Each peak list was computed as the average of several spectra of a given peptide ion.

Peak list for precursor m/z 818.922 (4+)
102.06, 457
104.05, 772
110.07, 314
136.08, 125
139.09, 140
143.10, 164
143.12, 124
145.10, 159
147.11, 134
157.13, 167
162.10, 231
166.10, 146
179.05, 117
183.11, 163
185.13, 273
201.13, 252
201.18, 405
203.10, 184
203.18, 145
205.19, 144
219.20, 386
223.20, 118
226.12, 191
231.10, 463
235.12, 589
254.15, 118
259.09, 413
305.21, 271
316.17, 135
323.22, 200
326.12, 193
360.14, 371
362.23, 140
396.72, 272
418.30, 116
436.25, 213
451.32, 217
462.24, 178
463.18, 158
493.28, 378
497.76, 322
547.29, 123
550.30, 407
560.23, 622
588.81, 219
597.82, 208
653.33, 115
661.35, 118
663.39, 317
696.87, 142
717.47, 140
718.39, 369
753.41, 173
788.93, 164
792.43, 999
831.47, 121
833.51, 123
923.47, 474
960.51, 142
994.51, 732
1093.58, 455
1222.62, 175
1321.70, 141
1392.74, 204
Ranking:
#1 [iTRAQ8plex]-MNLEMAVTEEMLAIAVETK[iTRAQ8plex]PHFC[Carbamidomethyl]	near certain
Chemical formula: C129[13C]14H234N34[15N]2O42S4 | Bond coverage: 17 of 22 | Protein match: Pyridoxine 5'-phosphate synthase (pdxJ, P0A794) | Location: 69-91 | Taxon: Escherichia coli
Peaks accounted for:
* 179.05 = y1
* 326.12 = y2
* 463.18 = y3
* 560.23 = y4
* 547.29 = y6(2+)
* 1222.62 = y7
* 1321.70 = y8
* 661.35 = y8(2+)
* 1392.74 = y9
* 696.87 = y9(2+)
* 753.41 = y10(2+)
* 788.93 = y11(2+)
* 653.33 = y20(4+)
* 436.25 = b1
* 550.30 = b2
* 663.39 = b3
* 792.43 = b4
* 923.47 = b5
* 994.51 = b6
* 1093.58 = b7
* 157.13 = internal-LA-28
* 183.11 = internal-VT-18
* 185.13 = internal-LA
* 201.13 = internal-VT
* 203.10 = internal-TE-28
* 231.10 = internal-TE
* 235.12 = internal-PH
* 259.09 = internal-EE
* 316.17 = internal-MLA
* 360.14 = internal-TEE
* 102.06 = immonium E
* 104.05 = immonium M
* 110.07 = immonium H
* 305.21 = cleaved tag

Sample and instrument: Sample origin: Escherichia coli. Fragmentation technique: HCD.